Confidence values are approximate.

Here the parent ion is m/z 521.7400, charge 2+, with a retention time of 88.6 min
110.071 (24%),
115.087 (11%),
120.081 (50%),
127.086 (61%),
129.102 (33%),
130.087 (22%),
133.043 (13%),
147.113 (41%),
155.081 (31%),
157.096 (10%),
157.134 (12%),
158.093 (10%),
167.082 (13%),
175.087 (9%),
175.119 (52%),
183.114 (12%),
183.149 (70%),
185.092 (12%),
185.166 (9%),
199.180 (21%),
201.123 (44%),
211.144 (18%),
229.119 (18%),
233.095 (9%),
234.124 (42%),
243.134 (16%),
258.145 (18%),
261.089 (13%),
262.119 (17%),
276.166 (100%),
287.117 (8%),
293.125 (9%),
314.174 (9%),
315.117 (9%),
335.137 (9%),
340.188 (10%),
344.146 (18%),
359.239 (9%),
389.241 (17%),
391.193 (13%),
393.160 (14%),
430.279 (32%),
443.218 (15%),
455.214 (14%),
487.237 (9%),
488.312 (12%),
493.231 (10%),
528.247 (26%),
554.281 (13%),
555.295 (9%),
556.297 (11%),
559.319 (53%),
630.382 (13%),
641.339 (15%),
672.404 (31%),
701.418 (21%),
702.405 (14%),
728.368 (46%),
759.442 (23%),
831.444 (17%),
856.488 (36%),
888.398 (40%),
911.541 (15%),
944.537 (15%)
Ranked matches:
- GPC(cam)SIHDTR, 99%
Elemental formula: C41H67N15O15S | Theoretical neutral mass: 1041.4662 Da | Precursor mass error: -0.7 ppm | Cleavages seen: 8 of 8 | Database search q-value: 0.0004 | Measured neutral mass: 1041.465 Da | Stretches of unproven order: none
Labelled peaks: 110.071 imm(H); 127.086 a2; 133.043 imm(C(cam)); 155.081 b2; 158.093 y1-NH3; 175.119 y1; 276.166 y2; 287.117 a3; 391.193 y3; 493.231 y8^2+; 528.247 y4; 641.339 y5; 728.368 y6; 888.398 y7

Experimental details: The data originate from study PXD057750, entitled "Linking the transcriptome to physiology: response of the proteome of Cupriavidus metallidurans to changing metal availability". The sample was obtained from Cupriavidus metallidurans CH34. Sample details: medium: Tris-buffered mineral salt medium with sodium gluconate. Proteolysis: trypsin. Fragmentation was carried out by HCD, with Orbitrap Exploris 480 as the instrument.